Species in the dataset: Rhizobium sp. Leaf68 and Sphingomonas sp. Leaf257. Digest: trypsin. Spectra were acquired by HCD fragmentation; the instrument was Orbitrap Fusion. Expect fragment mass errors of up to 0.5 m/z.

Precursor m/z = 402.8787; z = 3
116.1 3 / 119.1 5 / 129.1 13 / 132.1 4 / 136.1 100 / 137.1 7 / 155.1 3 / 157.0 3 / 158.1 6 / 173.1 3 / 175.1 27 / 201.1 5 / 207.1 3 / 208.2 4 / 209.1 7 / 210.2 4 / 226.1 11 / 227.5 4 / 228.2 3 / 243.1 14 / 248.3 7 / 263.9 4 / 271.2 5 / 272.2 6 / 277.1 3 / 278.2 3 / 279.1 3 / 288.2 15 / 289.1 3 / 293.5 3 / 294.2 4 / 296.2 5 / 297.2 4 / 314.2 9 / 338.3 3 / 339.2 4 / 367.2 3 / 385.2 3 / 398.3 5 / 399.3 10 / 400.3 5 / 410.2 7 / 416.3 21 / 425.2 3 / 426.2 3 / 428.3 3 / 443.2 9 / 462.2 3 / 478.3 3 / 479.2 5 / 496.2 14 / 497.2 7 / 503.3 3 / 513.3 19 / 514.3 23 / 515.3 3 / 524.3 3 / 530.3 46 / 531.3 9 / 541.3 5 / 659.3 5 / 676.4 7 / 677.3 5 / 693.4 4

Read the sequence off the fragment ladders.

At charge 3+, a precursor m/z of 402.8787 gives a neutral mass of 1205.614 Da.

y series, read from the C-terminus, beginning at water plus a proton (19.018):
y1 175.1: +156.1 = R
y2 288.2: +113.1 = L/I
y3 416.3: +128.1 = K/Q
y4 530.3: +114.0 = N
y5 693.4: +163.1 = Y
Difference between MH+ and the last y ion: 513.2 = a stretch that the mass alone does not identify

Here is the b series, read from the N-terminus and starting from a proton (1.007):
b2 243.1: +242.1 = a gap (could be E + L/I, or K/Q + N, in either order)
b3 314.2: +71.1 = A
b4 443.2: +129.0 = E
b5 514.3: +71.1 = A

That gives [242.1 Da]AEAYN(K/Q)LR; these steps do not settle the rest. Leu and Ile weigh the same, so both are written L.

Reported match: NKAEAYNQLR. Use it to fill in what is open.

242.1 = NK (calculated 242.138)
Its calculated mass is 1205.615 Da, and the precursor gives 1205.614.

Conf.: 0.99
Labelled peaks:
175.1  y1
288.2  y2
416.3  y3
530.3  y4
693.4  y5
243.1  b2
314.2  b3
443.2  b4
514.3  b5
398.3  y3-H2O
399.3  y3-NH3
513.3  y4-NH3
226.1  b2-NH3
425.2  b4-H2O
496.2  b5-H2O
136.1  imm(Y)
515.3  b5+i
531.3  y4+i